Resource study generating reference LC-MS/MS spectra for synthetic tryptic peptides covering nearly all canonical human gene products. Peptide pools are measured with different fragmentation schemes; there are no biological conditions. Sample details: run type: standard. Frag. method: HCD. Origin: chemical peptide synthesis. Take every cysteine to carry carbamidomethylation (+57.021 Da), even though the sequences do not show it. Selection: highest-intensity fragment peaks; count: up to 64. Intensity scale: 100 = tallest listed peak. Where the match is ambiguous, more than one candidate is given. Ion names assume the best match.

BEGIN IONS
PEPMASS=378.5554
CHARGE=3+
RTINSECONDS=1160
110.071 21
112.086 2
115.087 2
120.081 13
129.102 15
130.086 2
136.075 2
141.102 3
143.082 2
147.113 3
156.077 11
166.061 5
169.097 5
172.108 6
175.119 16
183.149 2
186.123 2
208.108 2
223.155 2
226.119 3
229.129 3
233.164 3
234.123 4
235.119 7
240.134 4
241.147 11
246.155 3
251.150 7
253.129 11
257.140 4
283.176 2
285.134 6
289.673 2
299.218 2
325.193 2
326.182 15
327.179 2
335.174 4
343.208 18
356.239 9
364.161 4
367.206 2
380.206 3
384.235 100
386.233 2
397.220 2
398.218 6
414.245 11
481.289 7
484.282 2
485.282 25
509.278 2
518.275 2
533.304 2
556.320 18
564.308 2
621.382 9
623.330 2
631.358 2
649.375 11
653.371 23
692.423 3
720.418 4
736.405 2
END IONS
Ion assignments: 175.119 is y1 +R | 246.155 is y2 +A | 343.208 is y3 +P | 172.108 is y3++ | 414.245 is y4 +A | 485.282 is y5 +A | 556.320 is y6 +A | 653.371 is y7 +P | 384.235 is b4 | 481.289 is b5 +P | 241.147 is b5++ | 289.673 is b6++ +P | 649.375 is b7 +A | 325.193 is b7++ | 720.418 is b8 +A | 229.129 is y2-NH3 | 326.182 is y3-NH3 | 397.220 is y4-NH3 | 367.206 is b4-NH3 | 299.218 is a3 | 356.239 is a4 | 621.382 is a7 | 692.423 is a8 | 115.087 is int AA-CO | 141.102 is int PA-CO | 143.082 is int AA | 169.097 is int PA | 240.134 is int PAA | 112.086 is Imm-R-NH3
Candidates, best first:
1) RGLGPPAAAPAR, very strong, 99%
Modified residues: none | Theoretical neutral mass: 1132.6465 Da | Mass error: -1.9 ppm | Matched intensity: 66% | Order taken from the database: R1-G4